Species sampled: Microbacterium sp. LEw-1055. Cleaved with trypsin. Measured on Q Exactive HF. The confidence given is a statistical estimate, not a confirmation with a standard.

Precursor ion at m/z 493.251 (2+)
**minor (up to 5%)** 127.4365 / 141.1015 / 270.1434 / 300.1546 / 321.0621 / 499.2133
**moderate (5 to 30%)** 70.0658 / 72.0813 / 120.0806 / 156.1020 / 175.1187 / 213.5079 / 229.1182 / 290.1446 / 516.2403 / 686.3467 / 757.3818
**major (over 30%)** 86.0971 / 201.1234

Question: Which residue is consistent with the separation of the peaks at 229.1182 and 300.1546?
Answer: The interval measures 71.0364 and matches alanine (A), residue mass 71.0371.

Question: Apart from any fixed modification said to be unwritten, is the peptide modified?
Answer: Modifications to report: none.

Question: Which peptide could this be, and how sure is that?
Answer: DIAGLPEDR 99%

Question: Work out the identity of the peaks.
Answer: 175.1187: y1; 290.1446: y2; 516.2403: y4; 686.3467: y6; 757.3818: y7; 229.1182: b2; 300.1546: b3; 499.2133: y4-NH3; 201.1234: a2; 70.0658: imm P; 86.0971: imm L/I

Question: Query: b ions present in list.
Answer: b2 and b3.

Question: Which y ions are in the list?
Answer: y1, y2, y4, y6 and y7.

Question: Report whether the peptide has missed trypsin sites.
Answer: No missed cleavages.